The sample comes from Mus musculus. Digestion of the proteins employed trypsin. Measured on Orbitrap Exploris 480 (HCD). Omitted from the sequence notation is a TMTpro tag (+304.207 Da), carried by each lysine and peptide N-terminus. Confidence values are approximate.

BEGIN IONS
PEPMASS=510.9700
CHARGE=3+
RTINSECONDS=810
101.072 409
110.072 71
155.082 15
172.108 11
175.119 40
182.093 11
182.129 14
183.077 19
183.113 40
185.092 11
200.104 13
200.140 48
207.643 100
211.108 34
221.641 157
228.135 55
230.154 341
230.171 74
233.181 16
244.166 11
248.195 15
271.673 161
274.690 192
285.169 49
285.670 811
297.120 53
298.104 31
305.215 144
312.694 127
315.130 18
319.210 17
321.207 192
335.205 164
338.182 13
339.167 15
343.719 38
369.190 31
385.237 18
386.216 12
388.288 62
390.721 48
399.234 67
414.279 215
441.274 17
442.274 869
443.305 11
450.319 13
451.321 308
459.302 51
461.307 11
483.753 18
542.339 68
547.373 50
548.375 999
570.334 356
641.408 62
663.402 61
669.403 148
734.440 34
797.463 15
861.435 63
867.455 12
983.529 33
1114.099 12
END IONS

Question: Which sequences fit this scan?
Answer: HQVQADPK, probability 99%

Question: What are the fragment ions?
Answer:
548.375: y2
442.274: b1
285.670: b2++
101.072: Q immonium
570.334: b2
451.321: y1
414.279: a1
274.690: y2++
335.205: b3++
221.641: b1++
669.403: b3
305.215: cleaved tag
110.072: H immonium
542.339: a2
399.234: b4++
641.408: a3
663.402: y3
228.135: internal QV
390.721: b4-NH3++
200.140: internal QV-CO
734.440: y4
983.529: b6
315.130: internal QAD
483.753: b6-NH3++
797.463: b4
200.104: internal QA
172.108: internal QA-CO

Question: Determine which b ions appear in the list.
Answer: b1, b2, b3, b4 and b6.